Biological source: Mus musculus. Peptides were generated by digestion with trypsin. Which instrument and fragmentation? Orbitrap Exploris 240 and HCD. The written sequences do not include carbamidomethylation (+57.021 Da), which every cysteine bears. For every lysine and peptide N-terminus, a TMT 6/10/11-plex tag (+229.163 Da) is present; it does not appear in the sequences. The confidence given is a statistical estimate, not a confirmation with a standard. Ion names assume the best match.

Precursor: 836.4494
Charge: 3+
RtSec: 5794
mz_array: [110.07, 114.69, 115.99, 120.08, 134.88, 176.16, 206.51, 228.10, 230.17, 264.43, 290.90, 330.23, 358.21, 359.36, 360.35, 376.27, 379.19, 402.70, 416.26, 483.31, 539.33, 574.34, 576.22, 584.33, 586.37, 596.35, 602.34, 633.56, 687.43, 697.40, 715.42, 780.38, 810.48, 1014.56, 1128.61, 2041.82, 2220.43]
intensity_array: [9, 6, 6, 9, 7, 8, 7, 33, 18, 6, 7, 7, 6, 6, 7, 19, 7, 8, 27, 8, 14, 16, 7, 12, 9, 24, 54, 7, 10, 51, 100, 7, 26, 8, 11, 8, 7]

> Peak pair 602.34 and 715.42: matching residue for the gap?
The step is 113.08; leucine or isoleucine (L/I) has residue mass 113.08 and matches it.

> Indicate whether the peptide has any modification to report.
None.

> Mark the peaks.
ion	m/z
immonium F	120.08
tag ion	230.17
y(1)	376.27
PPPS internal	379.19
b(2)	416.26
y(2)	539.33
a(3)	574.34
b(3)-H2O	584.33
y(3)	596.35
b(3)	602.34
a(4)	687.43
y(4)	697.40
b(4)	715.42
y(5)	810.48
y(7)	1014.56
y(8)	1128.61

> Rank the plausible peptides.
- VSWLPPPSGTQNGFITGYK (prob. 99%)